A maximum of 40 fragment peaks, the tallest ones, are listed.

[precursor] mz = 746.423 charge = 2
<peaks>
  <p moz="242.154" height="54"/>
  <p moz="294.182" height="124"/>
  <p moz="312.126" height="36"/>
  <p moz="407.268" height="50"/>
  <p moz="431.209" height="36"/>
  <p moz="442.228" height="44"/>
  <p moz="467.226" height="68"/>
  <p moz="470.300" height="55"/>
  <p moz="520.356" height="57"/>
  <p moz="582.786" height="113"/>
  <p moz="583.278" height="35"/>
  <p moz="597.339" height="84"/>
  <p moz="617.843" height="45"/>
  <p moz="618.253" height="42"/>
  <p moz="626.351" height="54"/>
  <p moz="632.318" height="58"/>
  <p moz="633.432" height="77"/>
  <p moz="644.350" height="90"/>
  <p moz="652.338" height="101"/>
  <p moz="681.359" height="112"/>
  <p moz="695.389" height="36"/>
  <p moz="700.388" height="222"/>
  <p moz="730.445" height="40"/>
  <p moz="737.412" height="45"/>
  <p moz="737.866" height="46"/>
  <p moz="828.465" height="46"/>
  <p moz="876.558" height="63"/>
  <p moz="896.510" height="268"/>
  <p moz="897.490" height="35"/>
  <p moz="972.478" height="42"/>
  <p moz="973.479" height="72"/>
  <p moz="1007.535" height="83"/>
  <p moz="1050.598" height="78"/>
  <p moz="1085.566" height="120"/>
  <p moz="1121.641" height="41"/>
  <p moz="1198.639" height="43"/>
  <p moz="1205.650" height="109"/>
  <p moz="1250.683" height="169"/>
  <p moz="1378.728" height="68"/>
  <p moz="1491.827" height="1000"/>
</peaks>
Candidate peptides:
  LQEAC[Propionamide]KDILLFK, probability 0.99
Modified residues: propionamide on C5 | Calculated monoisotopic mass: 1490.8167 Da | Intensity explained: 58% | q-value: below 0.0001
Interpreted peaks: precursor (1491.827); y10 (1250.683); y2 (294.182); b9 (1085.566); y11-17^2 (681.359); y8 (1050.598); y5 (633.432); y11 (1378.728); y7 (876.558); y4 (520.356); KDIL internal (470.300); b2 (242.154); y3 (407.268); precursor-18^2 (737.412); b4 (442.228); b10 (1198.639); b8 (972.478); y9 (1121.641); y6-18 (730.445)

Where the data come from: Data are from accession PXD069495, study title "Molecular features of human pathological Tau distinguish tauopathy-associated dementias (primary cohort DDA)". The sample was taken from Homo sapiens. Recorded for this sample: material: cerebral cortex; clinical group: Alzheimer disease; extract: sarkosyl-insoluble fraction. Cleaved with trypsin. For these measurements the instrument was timsTOF Pro.